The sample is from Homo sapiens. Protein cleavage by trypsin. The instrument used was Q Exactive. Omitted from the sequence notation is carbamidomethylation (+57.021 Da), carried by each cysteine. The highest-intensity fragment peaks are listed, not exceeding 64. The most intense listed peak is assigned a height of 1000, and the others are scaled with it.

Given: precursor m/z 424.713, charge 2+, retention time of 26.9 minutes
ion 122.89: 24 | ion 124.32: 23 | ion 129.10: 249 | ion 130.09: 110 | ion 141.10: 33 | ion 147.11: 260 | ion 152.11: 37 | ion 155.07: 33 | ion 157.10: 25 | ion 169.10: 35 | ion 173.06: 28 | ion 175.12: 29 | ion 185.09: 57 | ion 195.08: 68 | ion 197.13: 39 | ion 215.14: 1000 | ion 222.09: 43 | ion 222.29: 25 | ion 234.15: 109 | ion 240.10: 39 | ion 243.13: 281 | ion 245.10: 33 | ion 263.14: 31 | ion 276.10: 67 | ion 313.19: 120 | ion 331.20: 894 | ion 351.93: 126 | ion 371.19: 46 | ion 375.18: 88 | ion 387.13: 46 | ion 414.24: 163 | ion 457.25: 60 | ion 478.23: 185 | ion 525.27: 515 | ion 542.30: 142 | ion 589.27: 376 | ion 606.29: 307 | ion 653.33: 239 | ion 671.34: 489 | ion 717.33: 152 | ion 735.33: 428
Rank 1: LEQM(+15.99)PSK
ID confidence: secure
Modifications: oxidation on M4
Elemental formula: C35H61N9O13S
Calculated mass: 847.4110 Da
Bond coverage: 6 of 6
From protein: Poly [ADP-ribose] polymerase 1 (PARP1, P09874)
Residues: 601-607
Measured neutral mass: 847.411 Da
Residues whose order the peaks leave open: none
Labelled peaks:
  215.14 a(2)
  331.20 y(3)
  671.34 y(6)-CH4SO
  735.33 y(6)
  589.27 y(5)-NH3
  606.29 y(5)
  243.13 b(2)
  147.11 y(1)
  129.10 y(1)-H2O
  478.23 y(4)
  414.24 y(4)-CH4SO
  717.33 y(6)-H2O
  542.30 y(5)-CH4SO
  313.19 y(3)-H2O
  130.09 y(1)-NH3
  234.15 y(2)
  276.10 internal QM(+15.99)
  185.09 internal PS
  371.19 b(3)
  245.10 internal M(+15.99)P
  157.10 internal PS-CO